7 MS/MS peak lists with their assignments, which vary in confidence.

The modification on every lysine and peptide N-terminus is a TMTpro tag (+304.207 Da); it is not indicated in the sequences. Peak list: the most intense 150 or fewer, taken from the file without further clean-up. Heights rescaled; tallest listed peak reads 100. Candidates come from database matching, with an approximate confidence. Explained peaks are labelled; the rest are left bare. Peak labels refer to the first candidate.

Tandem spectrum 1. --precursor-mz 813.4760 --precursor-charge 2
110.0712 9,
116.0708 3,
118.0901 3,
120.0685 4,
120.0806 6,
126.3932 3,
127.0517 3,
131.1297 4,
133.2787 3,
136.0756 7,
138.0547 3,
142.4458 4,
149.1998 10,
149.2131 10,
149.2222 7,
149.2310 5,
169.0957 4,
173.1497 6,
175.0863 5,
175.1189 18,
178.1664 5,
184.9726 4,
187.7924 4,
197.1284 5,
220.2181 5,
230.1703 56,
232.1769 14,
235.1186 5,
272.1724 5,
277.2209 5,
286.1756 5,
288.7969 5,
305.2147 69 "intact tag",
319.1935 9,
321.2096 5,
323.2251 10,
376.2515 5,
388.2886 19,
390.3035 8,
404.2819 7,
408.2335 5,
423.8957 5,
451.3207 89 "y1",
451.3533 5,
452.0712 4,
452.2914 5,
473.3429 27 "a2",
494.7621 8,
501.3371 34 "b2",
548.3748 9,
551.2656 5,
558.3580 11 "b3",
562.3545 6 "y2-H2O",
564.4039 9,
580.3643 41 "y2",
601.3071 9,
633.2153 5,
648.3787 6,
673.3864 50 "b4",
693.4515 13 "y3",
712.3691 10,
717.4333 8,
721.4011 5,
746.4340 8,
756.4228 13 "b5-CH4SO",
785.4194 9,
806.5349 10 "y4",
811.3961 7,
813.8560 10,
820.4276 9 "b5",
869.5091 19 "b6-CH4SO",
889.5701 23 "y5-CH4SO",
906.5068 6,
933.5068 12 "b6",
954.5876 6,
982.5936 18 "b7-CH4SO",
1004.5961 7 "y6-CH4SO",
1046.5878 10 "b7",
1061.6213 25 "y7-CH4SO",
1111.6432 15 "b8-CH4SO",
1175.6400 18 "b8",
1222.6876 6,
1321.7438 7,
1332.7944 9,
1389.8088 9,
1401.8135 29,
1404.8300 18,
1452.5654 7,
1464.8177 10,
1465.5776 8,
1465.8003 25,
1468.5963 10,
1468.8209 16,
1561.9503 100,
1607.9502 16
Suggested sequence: PVGDM[Oxidation]LIEK
Assignment confidence: probable, 95%
Molecular formula: C60[13C]14H126N12[15N]4O21S; Monoisotopic mass: 1624.9355 Da; Explained intensity: 42%; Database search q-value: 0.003

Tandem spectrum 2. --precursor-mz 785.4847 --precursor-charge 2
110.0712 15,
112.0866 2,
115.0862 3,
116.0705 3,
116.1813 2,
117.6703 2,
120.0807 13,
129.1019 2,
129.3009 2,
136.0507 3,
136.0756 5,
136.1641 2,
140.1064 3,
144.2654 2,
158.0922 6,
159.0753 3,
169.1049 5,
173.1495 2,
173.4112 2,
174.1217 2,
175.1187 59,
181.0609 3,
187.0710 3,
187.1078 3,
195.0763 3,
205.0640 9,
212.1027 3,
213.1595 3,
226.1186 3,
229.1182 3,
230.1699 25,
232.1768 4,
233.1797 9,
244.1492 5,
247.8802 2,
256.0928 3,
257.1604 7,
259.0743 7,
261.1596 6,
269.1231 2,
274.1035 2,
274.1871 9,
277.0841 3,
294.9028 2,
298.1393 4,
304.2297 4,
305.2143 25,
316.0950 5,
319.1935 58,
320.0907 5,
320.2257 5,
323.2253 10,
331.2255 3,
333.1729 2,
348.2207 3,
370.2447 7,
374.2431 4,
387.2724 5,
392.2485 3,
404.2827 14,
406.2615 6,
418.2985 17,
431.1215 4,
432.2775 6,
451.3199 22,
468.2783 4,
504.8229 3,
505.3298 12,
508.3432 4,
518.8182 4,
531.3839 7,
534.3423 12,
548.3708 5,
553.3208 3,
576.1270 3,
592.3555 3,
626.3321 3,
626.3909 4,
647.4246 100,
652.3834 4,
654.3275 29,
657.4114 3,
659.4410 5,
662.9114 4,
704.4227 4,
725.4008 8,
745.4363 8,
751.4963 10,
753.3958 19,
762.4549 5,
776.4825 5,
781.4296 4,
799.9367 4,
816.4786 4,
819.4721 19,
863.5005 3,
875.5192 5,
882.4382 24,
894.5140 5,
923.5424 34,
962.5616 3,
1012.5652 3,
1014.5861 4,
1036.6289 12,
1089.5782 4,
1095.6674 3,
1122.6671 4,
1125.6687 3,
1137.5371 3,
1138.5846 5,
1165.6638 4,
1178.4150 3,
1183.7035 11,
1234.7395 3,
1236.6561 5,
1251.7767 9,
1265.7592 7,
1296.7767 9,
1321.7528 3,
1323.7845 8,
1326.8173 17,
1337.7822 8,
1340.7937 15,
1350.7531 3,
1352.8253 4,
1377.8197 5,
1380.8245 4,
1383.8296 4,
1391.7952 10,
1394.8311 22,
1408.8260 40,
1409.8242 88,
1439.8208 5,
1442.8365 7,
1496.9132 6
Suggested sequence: unassigned

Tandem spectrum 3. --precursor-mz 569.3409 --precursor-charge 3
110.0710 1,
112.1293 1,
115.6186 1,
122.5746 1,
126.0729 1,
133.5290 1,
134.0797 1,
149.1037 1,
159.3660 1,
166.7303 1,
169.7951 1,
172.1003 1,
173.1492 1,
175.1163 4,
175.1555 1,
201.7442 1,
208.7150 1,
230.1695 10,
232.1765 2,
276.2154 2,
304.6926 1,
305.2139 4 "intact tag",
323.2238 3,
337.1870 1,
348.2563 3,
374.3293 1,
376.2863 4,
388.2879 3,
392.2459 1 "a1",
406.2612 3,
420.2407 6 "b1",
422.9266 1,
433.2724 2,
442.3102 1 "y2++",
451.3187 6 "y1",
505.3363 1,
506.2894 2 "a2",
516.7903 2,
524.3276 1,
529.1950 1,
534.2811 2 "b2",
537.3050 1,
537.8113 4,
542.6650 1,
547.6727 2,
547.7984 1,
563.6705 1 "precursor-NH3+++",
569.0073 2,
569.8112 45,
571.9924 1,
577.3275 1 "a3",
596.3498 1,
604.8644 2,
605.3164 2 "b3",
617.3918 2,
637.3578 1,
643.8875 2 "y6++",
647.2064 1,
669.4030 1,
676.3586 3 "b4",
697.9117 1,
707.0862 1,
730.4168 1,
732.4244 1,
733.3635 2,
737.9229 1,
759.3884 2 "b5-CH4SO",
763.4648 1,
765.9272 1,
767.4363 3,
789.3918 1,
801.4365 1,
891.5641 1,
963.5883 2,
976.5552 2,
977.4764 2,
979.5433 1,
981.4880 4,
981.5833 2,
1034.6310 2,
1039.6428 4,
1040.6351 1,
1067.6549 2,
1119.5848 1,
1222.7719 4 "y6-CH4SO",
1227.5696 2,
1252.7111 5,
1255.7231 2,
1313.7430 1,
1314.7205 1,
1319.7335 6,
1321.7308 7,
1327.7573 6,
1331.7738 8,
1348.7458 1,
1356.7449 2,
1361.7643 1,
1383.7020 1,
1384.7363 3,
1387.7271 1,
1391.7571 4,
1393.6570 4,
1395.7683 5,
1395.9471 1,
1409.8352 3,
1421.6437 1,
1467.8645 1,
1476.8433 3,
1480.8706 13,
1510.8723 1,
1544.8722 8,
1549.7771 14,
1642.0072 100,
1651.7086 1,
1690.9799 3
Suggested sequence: DNAAM[Oxidation]KK
Assignment confidence: probable, 85%
Lower-ranked matches: other - outside chance, 15%
Molecular formula: C55[13C]21H131N13[15N]6O21S; Monoisotopic mass: 1705.0014 Da; Explained intensity: 9%; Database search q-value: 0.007

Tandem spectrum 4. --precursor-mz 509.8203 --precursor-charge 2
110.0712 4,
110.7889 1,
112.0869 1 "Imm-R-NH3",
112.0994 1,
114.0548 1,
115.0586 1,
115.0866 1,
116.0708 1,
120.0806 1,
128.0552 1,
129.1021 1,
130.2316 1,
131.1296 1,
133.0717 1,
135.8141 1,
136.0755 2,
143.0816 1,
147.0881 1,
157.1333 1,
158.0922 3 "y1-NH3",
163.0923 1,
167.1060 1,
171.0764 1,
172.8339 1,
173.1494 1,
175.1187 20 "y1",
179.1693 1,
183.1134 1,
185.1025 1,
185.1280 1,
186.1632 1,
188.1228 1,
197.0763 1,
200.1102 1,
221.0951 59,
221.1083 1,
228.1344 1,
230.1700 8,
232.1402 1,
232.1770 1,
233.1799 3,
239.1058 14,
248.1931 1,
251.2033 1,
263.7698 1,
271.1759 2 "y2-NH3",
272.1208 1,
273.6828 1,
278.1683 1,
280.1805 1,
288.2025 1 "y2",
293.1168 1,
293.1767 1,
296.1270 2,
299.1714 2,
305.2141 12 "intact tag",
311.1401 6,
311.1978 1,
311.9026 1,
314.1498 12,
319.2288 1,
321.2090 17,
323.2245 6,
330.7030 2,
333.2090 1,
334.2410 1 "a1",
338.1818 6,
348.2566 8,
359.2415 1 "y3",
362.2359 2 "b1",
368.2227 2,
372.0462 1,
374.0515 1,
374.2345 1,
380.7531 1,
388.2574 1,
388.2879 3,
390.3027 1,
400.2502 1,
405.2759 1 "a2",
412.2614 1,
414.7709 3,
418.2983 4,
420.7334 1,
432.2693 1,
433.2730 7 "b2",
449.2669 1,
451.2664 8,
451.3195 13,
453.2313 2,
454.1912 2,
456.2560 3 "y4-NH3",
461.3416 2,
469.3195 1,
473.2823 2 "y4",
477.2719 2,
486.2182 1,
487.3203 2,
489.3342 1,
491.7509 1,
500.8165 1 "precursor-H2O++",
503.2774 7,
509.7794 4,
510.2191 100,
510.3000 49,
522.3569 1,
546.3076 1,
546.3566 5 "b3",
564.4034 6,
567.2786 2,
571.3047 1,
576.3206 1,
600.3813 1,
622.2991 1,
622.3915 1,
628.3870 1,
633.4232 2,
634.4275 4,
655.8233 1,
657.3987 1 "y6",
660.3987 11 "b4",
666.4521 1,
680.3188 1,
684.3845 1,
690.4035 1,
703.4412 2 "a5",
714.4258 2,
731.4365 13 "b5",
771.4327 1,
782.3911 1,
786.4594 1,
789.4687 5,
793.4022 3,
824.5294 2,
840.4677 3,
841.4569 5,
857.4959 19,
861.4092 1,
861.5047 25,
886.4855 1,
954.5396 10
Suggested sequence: GALNAIR
Assignment confidence: favoured, 75%
Lower-ranked matches: other - outside chance, 25%

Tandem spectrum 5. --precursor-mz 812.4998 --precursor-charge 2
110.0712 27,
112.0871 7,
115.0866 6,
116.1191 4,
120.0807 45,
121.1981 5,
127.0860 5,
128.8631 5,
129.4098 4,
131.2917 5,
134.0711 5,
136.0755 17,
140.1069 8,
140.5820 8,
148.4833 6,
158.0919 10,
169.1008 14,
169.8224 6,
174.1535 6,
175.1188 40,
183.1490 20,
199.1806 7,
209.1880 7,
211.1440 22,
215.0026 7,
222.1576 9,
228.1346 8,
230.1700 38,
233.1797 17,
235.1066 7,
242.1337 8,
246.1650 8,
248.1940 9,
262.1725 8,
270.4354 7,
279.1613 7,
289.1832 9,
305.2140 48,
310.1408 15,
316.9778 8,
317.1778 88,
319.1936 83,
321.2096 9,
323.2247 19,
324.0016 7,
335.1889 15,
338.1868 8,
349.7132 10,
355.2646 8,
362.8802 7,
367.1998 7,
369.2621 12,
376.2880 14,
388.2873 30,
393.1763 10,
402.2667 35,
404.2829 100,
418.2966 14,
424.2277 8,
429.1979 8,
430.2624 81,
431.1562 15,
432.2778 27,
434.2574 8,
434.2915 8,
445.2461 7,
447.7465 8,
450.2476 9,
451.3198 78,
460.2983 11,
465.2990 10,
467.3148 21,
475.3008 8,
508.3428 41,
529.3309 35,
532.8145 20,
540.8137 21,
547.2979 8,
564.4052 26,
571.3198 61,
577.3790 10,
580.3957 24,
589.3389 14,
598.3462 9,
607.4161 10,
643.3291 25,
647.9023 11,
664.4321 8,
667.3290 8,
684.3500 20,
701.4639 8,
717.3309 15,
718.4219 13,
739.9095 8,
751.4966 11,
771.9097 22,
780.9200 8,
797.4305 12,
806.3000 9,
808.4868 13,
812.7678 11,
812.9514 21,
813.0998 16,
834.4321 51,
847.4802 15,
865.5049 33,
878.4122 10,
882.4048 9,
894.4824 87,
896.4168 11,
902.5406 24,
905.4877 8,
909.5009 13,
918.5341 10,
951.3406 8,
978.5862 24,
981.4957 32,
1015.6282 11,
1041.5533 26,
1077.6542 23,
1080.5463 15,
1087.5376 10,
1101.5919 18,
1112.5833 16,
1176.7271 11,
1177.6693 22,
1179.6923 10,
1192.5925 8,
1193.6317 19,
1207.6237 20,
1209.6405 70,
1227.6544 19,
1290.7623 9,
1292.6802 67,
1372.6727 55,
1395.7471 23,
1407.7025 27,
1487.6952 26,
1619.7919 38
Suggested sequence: not identified

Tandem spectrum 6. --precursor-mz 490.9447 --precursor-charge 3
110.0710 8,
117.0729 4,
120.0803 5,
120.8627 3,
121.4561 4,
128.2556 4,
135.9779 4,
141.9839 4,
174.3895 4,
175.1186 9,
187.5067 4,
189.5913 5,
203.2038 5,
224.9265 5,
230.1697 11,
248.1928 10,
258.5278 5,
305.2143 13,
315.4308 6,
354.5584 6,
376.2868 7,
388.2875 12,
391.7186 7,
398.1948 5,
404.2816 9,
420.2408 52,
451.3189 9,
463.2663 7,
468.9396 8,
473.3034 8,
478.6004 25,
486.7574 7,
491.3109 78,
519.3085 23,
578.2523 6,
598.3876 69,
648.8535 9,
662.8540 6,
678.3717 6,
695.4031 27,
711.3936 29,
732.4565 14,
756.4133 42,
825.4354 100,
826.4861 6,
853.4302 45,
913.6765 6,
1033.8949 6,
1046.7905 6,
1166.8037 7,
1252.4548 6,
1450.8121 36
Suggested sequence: unknown

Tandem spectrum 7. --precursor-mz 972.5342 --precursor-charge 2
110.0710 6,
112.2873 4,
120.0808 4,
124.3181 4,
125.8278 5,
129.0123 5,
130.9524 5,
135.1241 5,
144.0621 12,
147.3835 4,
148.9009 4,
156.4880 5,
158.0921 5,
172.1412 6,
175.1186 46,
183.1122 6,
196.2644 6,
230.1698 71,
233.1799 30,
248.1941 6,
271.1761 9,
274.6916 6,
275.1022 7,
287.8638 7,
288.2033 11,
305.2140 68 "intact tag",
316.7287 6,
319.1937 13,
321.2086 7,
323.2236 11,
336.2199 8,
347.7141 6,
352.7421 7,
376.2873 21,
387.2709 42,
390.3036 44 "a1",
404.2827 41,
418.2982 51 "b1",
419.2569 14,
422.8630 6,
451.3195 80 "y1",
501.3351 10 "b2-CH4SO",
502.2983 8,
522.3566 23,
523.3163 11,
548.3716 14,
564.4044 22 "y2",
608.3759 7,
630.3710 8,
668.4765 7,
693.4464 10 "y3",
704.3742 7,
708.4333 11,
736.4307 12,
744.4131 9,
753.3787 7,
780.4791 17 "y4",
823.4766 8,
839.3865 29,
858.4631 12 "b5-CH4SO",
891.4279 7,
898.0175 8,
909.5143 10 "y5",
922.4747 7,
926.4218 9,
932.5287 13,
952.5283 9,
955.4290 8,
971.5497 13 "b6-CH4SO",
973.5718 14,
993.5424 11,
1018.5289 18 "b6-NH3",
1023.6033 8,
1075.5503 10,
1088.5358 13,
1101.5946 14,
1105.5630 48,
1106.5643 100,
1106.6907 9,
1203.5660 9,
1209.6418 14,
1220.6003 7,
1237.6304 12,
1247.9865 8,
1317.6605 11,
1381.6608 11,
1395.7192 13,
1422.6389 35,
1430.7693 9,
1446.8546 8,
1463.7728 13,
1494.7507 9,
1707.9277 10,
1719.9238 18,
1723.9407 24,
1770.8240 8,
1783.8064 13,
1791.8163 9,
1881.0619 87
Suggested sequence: IM[Oxidation]ENNLESELK
Assignment confidence: probable, 90%
Molecular formula: C71[13C]14H144N16[15N]4O28S; Monoisotopic mass: 1943.0531 Da; Explained intensity: 22%; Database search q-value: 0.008

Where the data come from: The biological source of the sample is Mus musculus. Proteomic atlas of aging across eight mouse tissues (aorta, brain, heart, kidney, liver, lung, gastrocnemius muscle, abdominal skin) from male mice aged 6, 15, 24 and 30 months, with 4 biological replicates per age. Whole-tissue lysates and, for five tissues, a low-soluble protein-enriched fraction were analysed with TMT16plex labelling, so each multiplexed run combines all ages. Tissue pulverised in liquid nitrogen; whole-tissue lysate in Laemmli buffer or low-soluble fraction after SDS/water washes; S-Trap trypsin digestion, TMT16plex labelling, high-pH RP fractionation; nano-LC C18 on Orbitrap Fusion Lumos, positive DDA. The peptides result from digestion with trypsin. Run on Orbitrap Fusion Lumos.